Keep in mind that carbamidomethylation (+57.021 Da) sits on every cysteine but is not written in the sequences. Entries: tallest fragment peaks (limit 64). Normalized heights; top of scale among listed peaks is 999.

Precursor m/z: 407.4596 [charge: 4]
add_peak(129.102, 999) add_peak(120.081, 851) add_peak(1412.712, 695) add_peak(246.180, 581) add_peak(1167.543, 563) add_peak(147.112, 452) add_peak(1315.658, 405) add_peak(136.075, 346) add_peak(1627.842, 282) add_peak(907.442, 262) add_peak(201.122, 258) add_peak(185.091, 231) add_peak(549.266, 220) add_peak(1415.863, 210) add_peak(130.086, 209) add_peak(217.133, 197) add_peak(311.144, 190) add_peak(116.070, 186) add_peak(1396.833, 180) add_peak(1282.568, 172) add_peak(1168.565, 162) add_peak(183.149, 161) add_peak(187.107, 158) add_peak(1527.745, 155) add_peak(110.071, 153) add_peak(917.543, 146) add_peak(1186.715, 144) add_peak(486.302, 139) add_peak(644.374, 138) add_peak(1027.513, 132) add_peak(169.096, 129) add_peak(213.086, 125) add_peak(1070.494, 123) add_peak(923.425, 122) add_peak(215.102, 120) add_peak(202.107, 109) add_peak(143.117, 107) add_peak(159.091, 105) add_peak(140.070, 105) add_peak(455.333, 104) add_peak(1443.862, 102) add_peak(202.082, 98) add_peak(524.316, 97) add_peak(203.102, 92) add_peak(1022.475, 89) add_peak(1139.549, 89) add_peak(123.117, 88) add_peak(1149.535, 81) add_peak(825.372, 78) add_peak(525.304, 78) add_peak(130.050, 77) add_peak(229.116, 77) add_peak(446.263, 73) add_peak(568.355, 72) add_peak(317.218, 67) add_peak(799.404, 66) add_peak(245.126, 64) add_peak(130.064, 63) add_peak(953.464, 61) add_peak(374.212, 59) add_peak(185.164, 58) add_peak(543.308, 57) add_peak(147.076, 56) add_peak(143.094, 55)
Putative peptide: VDPFSKKDWYDVK
Confidence: 0.99
Mods: none
Precursor mass error: +0.2 ppm
Share of listed intensity explained: 44%
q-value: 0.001
Organism: Mus musculus
Stretches of unproven order: F4-K6, D8-D11
Peaks accounted for:
  120.081 imm F
  129.102 y1-H2O
  130.086 y1-NH3
  136.075 imm Y
  147.112 y1
  159.091 imm W
  187.107 a2
  215.102 b2
  246.180 y2
  825.372 y6
  953.464 y7
  1315.658 y10
  1412.712 y11
  1527.745 y12

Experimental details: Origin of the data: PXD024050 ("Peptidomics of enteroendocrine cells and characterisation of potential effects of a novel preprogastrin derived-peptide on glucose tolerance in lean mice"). The specimen is from Mus musculus. Data were acquired on peptides that had not been treated with a protease. The instrument used was Q Exactive.